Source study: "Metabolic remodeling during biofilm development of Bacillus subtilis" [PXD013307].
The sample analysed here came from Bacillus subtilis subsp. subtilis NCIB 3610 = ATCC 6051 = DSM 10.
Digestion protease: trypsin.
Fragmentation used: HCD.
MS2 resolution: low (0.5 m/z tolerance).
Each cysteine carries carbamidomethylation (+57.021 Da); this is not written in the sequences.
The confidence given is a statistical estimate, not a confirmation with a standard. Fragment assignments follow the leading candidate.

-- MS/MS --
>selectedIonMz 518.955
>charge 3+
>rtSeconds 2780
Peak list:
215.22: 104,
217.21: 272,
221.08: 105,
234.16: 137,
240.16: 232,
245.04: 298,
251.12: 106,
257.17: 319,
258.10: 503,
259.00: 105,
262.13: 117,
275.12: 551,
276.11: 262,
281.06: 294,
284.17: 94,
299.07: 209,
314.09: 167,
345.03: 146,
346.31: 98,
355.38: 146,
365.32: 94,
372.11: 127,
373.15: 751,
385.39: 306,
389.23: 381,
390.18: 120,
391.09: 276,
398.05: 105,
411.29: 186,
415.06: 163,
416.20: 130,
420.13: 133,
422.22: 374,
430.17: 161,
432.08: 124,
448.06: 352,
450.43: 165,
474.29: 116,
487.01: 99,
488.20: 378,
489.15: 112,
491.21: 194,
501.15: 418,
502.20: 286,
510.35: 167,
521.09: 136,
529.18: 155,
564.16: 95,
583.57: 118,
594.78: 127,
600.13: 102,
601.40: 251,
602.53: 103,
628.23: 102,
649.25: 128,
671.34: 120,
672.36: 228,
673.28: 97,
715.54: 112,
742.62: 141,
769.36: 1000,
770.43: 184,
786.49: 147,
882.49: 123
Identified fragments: 276.11 is y2+ +TR | 389.23 is y3+ +L | 488.20 is y4+ +V | 601.40 is y5+ +L | 672.36 is y6+ +A | 769.36 is y7+ +P | 385.39 is y7++ | 882.49 is y8+ +L | 510.35 is y9++ +H | 649.25 is y11++ +MM(+15.99) | 742.62 is y13++ +SV | 258.10 is b3+ +ASV | 390.18 is y3+ M+1 | 489.15 is y4+ M+1 | 602.53 is y5+ M+1 | 770.43 is y7+ M+1
Top hit: ASVMM(+15.99)HLPALVLTR
Est. probability: 55%
Other contenders: ASVM(+15.99)MHLPALVLTR, 45%
Positional isomers that this scan does not fully resolve.
Source protein: Protein-arginine kinase (mcsB, P37570)
Organism: Bacillus subtilis
Neutral mass: 1553.843 Da